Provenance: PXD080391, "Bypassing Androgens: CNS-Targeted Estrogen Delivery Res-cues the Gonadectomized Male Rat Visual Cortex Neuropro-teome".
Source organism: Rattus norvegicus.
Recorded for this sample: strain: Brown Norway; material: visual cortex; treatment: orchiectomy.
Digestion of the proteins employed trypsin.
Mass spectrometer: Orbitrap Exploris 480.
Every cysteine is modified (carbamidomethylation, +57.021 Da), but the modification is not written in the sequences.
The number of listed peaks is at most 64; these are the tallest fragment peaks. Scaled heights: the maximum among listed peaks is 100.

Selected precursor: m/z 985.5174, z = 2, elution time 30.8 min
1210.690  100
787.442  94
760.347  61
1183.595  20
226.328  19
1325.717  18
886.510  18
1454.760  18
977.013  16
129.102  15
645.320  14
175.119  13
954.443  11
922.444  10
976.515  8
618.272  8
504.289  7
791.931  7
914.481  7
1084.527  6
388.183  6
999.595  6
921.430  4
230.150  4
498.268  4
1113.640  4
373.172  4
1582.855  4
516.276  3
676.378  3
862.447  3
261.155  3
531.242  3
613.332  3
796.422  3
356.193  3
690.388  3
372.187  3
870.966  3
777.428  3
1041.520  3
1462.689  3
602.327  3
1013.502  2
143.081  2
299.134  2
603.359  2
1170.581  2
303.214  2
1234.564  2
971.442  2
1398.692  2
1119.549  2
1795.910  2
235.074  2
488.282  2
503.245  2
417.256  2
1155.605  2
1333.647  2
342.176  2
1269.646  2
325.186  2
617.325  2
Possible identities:
1. AASGTKEDPNLVPSVSNKR, secure, 99%
PTMs: none; Molecular formula: C82H140N26O30; Monoisotopic mass: 1969.0229 Da; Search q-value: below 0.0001; Protein match: Cytochrome c oxidase subunit 5B, mitochondrial (Cox5b, P12075); Protein positions: 69-87; Protein's organism: Rattus norvegicus; Neutral mass: 1969.020 Da; Order not shown by the fragments: G4-T5
Ions assigned: 1210.690 is y11; 787.442 is y7; 760.347 is b8; 1183.595 is b12; 1325.717 is y12; 886.510 is y8; 1454.760 is y13; 977.013 is parent-NH3++; 645.320 is b7; 175.119 is y1; 976.515 is parent-H2O++; 504.289 is y4; 791.931 is y14++; 914.481 is y17++; 1084.527 is b11; 388.183 is b5; 999.595 is y9; 230.150 is int(TK); 498.268 is b6-H2O; 1113.640 is y10; 373.172 is int(KED); 1582.855 is y14; 516.276 is b6; 862.447 is y16-NH3++; 613.332 is int(PSVSNK); 690.388 is y6; 870.966 is y16++; 143.081 is b2; 603.359 is y5; 303.214 is y2; 971.442 is b10; 1795.910 is b18; 488.282 is a6; 417.256 is y3; 1155.605 is a12; 325.186 is int(PNL); 617.325 is a7